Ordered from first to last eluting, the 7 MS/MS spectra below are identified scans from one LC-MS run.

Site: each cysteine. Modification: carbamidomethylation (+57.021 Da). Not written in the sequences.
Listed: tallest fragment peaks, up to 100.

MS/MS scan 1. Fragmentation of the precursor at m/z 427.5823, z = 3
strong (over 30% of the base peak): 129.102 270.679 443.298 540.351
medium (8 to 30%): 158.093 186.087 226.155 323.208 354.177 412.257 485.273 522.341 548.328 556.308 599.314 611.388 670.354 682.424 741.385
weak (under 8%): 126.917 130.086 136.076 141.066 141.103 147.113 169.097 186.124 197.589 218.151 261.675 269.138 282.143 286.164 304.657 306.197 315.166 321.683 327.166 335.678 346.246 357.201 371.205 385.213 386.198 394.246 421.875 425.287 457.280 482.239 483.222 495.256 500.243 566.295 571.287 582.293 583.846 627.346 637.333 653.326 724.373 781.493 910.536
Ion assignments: y(1)+ +K = 147.113 | y(2)+ +A = 218.151 | y(3)+ +K = 346.246 | y(4)+ +P = 443.298 | y(5)+ +P = 540.351 | y(5)++ = 270.679 | y(6)+ +A = 611.388 | y(6)++ = 306.197 | y(7)+ +A = 682.424 | y(8)+ +V = 781.493 | y(9)+ +E = 910.536 | y(11)++ +GK = 548.328 | y(12)++ +A = 583.846 | b(2)+ +NA = 186.087 | b(4)+ +GK = 371.205 | b(5)+ +E = 500.243 | b(6)+ +V = 599.314 | b(7)+ +A = 670.354 | b(7)++ = 335.678 | b(8)+ +A = 741.385 | y(1)-H2O+ = 129.102 | y(1)-NH3+ = 130.086 | y(4)-H2O+ = 425.287 | b(4)-NH3+ = 354.177 | b(5)-H2O+ = 482.239 | b(5)-NH3+ = 483.222 | b(6)-NH3+ = 582.293 | b(7)-NH3+ = 653.326 | b(7)-NH3++ = 327.166 | a(2)+ = 158.093 | internal AP-CO = 141.103 | internal AP = 169.097 | internal GK = 186.124 | internal PK = 226.155 | internal GKE = 315.166 | internal PPK = 323.208 | internal APPK = 394.246
Proposed peptide: NAGKEVAAPPKAK
Assignment confidence: high
Also possible: -
Mods: none
Precursor neutral mass: 1279.725 Da

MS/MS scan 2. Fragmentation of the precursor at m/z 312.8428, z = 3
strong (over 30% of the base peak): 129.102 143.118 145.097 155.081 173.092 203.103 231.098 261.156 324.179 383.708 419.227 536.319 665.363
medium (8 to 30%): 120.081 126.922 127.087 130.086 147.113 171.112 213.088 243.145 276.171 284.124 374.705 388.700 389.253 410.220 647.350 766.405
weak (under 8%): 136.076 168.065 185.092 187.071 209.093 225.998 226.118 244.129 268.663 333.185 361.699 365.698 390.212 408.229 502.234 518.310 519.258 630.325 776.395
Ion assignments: y(1)+ +K = 147.113 | y(2)+ +N = 261.156 | y(3)+ +K = 389.253 | y(4)+ +F = 536.319 | y(4)++ = 268.663 | y(5)+ +E = 665.363 | y(5)++ = 333.185 | y(6)+ +T = 766.405 | y(6)++ = 383.708 | y(7)++ +A = 419.227 | b(2)+ +VA = 171.112 | y(1)-H2O+ = 129.102 | y(1)-NH3+ = 130.086 | y(2)-H2O+ = 243.145 | y(2)-NH3+ = 244.129 | y(4)-H2O+ = 518.310 | y(5)-H2O+ = 647.350 | y(5)-H2O++ = 324.179 | y(6)-H2O++ = 374.705 | y(7)-H2O++ = 410.220 | a(2)+ = 143.118 | internal AT-CO = 145.097 | internal AT-H2O = 155.081 | internal AT = 173.092 | internal TE-CO = 203.103 | internal TE-H2O = 213.088 | internal TE = 231.098 | internal FK = 276.171 | internal FKN = 390.212 | internal EFKN = 519.258 | imm F = 120.081
Proposed peptide: VATEFKNK
Assignment confidence: high
Also possible: -
Mods: none
Precursor neutral mass: 935.507 Da

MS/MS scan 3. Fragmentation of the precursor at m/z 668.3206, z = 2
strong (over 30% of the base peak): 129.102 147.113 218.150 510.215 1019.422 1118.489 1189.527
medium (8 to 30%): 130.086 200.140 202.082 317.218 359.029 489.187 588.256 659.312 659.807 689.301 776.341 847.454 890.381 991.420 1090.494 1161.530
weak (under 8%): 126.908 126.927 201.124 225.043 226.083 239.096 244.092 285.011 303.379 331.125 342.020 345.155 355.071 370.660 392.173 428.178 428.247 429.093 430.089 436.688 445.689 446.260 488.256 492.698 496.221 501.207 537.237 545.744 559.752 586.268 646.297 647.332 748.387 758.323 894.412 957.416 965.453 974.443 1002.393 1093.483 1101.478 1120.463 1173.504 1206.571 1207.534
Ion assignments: y(1)+ +K = 147.113 | y(2)+ +A = 218.150 | y(3)+ +V = 317.218 | y(4)+ +E = 446.260 | y(6)+ +SN = 647.332 | y(7)+ +T = 748.387 | y(8)+ +V = 847.454 | b(4)+ = 489.187 | b(5)+ +V = 588.256 | b(6)+ +T = 689.301 | b(6)++ = 345.155 | b(7)+ +S = 776.341 | b(8)+ +N = 890.381 | b(8)++ = 445.689 | b(9)+ +E = 1019.422 | b(9)++ = 510.215 | b(10)+ +V = 1118.489 | b(10)++ = 559.752 | b(11)+ +A = 1189.527 | y(1)-H2O+ = 129.102 | y(1)-NH3+ = 130.086 | y(2)-H2O+ = 200.140 | y(2)-NH3+ = 201.124 | y(4)-H2O+ = 428.247 | y(11)-H2O+ = 1161.530 | b(7)-H2O+ = 758.323 | b(8)-H2O++ = 436.688 | b(9)-NH3+ = 1002.393 | b(9)-H2O++ = 501.207 | a(9)+ = 991.420 | a(10)+ = 1090.494 | parent-H2O++ = 659.312 | parent-NH3++ = 659.807 | internal SN = 202.082 | internal NE-H2O = 226.083 | internal NE = 244.092 | internal SNE = 331.125
Proposed peptide: RGCDVTSNEVAK
Assignment confidence: high
Also possible: -
Mods: only the fixed ones
Precursor neutral mass: 1334.627 Da

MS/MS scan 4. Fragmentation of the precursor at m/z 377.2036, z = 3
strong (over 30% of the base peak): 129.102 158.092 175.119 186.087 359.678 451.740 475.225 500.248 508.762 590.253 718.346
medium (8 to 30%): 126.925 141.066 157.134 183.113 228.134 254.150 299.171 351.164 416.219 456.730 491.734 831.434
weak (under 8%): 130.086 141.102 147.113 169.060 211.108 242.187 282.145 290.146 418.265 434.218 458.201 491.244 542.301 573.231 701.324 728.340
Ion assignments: y(1)+ +R = 175.119 | y(2)+ +D = 290.146 | y(4)+ +NA = 475.225 | y(5)+ +D = 590.253 | y(6)+ +K = 718.346 | y(6)++ = 359.678 | y(7)+ +L = 831.434 | y(7)++ = 416.219 | y(8)++ +A = 451.740 | y(9)++ +N = 508.762 | b(2)+ +IN = 228.134 | b(3)+ +A = 299.171 | y(1)-NH3+ = 158.092 | y(4)-NH3+ = 458.201 | y(5)-NH3+ = 573.231 | y(6)-NH3+ = 701.324 | y(6)-NH3++ = 351.164 | y(9)-NH3++ = 500.248 | b(2)-NH3+ = 211.108 | b(3)-NH3+ = 282.145 | internal NA = 186.087 | internal LK = 242.187
Proposed peptide: INALKDNADR
Assignment confidence: high
Also possible: -
Mods: none
Precursor neutral mass: 1128.589 Da

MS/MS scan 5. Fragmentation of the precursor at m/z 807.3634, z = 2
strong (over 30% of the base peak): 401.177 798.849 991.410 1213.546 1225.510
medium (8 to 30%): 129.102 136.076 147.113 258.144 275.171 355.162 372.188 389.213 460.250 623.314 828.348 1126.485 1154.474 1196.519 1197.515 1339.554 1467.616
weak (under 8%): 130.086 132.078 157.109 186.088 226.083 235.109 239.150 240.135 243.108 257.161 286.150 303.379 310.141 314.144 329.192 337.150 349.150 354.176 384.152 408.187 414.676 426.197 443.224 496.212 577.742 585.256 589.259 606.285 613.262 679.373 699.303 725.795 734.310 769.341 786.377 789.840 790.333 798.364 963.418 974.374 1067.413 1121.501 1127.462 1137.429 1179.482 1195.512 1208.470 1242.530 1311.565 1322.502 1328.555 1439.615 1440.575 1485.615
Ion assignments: y(1)+ +K = 147.113 | y(2)+ +Q = 275.171 | y(3)+ +N = 389.213 | y(4)+ +A = 460.250 | y(5)+ +Y = 623.314 | y(6)+ +Y = 786.377 | y(10)+ = 1213.546 | b(2)+ +RE = 286.150 | b(3)+ +D = 401.177 | b(5)+ +PS = 585.256 | b(6)+ +N = 699.303 | b(7)+ +E = 828.348 | b(7)++ = 414.676 | b(8)+ +Y = 991.410 | b(8)++ = 496.212 | b(9)+ +Y = 1154.474 | b(9)++ = 577.742 | b(10)+ +A = 1225.510 | b(10)++ = 613.262 | b(11)+ +N = 1339.554 | b(12)+ +Q = 1467.616 | b(12)++ = 734.310 | y(1)-H2O+ = 129.102 | y(1)-NH3+ = 130.086 | y(2)-H2O+ = 257.161 | y(2)-NH3+ = 258.144 | y(3)-NH3+ = 372.188 | y(4)-NH3+ = 443.224 | y(5)-NH3+ = 606.285 | y(10)-NH3+ = 1196.519 | y(12)-H2O+ = 1439.615 | b(3)-NH3+ = 384.152 | b(12)-NH3++ = 725.795 | a(8)+ = 963.418 | a(9)+ = 1126.485 | a(10)+ = 1197.515 | a(11)+ = 1311.565 | parent-H2O++ = 798.364 | parent-NH3++ = 798.849 | internal AN = 186.088 | internal YA = 235.109 | internal NQ = 243.108 | internal ANQ = 314.144 | internal YAN = 349.150 | imm Y = 136.076
Proposed peptide: REDPSNEYYANQK
Assignment confidence: high
Also possible: -
Mods: none
Precursor neutral mass: 1612.712 Da

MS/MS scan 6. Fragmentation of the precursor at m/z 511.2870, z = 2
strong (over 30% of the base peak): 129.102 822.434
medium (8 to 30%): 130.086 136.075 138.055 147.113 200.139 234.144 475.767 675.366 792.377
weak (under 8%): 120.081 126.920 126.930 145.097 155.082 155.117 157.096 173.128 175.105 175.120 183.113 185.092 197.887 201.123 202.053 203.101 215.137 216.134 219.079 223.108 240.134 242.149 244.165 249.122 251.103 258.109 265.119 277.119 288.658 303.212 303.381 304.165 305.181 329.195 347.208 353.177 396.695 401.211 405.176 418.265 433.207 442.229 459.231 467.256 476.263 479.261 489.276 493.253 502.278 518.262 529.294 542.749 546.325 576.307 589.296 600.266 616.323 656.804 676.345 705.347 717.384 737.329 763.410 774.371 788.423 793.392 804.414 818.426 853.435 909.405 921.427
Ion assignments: y(1)+ +K = 147.113 | y(2)+ +S = 234.144 | y(3)+ +A = 305.181 | y(4)+ +L = 418.265 | y(5)+ +Q = 546.325 | y(6)+ +E = 675.366 | y(7)+ +F = 822.434 | y(8)++ +K = 475.767 | b(2)+ +AK = 200.139 | b(3)+ +F = 347.208 | b(7)+ = 788.423 | y(1)-H2O+ = 129.102 | y(1)-NH3+ = 130.086 | y(2)-H2O+ = 216.134 | y(4)-NH3++ = 201.123 | y(5)-NH3+ = 529.294 | y(8)-NH3++ = 467.256 | b(2)-NH3+ = 183.113 | b(3)-H2O+ = 329.195 | parent-H2O++ = 502.278 | internal QL = 242.149 | internal FE-CO = 249.122 | internal EQ = 258.109 | internal FE = 277.119 | internal FEQ = 405.176 | internal EQLA = 442.229 | internal FEQL = 518.262 | imm F = 120.081
Proposed peptide: AKFEQLASK
Assignment confidence: high
Also possible: -
Mods: none
Precursor neutral mass: 1020.559 Da
Apparently also in the isolation window: AM(+15.99)LDYESESGEKR (3+, m/z 510.90): y(1)+ = 175.120 | b(2)+ = 219.079 | y(2)+ = 303.212 | y(4)+ = 489.276 | y(5)+ = 576.307 | y(6)+ = 705.347 | y(7)+ = 792.377 | y(8)+ = 921.427

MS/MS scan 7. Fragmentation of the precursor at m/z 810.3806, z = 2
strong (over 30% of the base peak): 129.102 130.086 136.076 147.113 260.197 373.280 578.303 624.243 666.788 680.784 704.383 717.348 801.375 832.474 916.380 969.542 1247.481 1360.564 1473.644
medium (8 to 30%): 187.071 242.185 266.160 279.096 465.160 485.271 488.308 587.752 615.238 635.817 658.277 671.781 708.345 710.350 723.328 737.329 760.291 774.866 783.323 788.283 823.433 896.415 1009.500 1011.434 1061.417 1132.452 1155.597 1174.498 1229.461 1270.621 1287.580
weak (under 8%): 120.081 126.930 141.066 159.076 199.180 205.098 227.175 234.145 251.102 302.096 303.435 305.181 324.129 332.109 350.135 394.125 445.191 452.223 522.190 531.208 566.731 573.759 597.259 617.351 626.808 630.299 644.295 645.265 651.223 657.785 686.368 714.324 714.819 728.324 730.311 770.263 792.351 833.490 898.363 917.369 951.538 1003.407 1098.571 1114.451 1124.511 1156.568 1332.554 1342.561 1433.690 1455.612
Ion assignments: y(1)+ +K = 147.113 | y(2)+ +I = 260.197 | y(3)+ +I = 373.280 | y(4)+ +D = 488.308 | y(5)+ +E = 617.351 | y(6)+ +S = 704.383 | y(7)+ +K = 832.474 | y(8)+ +H = 969.542 | y(8)++ = 485.271 | y(9)+ +E = 1098.571 | y(10)+ +G = 1155.597 | y(10)++ = 578.303 | y(11)+ +D = 1270.621 | y(11)++ = 635.817 | y(12)+ +Y = 1433.690 | y(12)++ = 717.348 | y(13)++ +D = 774.866 | b(2)+ +AD = 187.071 | b(3)+ +Y = 350.135 | b(4)+ +D = 465.160 | b(6)+ +GE = 651.223 | b(7)+ +H = 788.283 | b(8)+ +K = 916.380 | b(9)+ +S = 1003.407 | b(10)+ +E = 1132.452 | b(10)++ = 566.731 | b(11)+ +D = 1247.481 | b(11)++ = 624.243 | b(12)+ +I = 1360.564 | b(12)++ = 680.784 | b(13)+ +I = 1473.644 | b(13)++ = 737.329 | y(1)-H2O+ = 129.102 | y(1)-NH3+ = 130.086 | y(2)-H2O+ = 242.185 | y(6)-H2O+ = 686.368 | y(11)-H2O++ = 626.808 | y(12)-H2O++ = 708.345 | b(8)-H2O+ = 898.363 | b(10)-H2O+ = 1114.451 | b(11)-H2O+ = 1229.461 | b(11)-H2O++ = 615.238 | b(12)-H2O+ = 1342.561 | b(12)-H2O++ = 671.781 | b(13)-H2O++ = 728.324 | a(2)+ = 159.076 | a(7)+ = 760.291 | parent-H2O++ = 801.375 | internal II-CO = 199.180 | internal II = 227.175 | internal DY-CO = 251.102 | internal HK = 266.160 | internal DY = 279.096 | internal DGE = 302.096 | internal GEH = 324.129 | internal SED = 332.109 | internal DYD = 394.125 | internal SEDI = 445.191 | internal GEHK = 452.223 | imm Y = 136.076
Proposed peptide: ADYDGEHKSEDIIK
Assignment confidence: high
Also possible: -
Mods: none
Precursor neutral mass: 1618.747 Da

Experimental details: Digestion protease: trypsin. Dissociation method: HCD.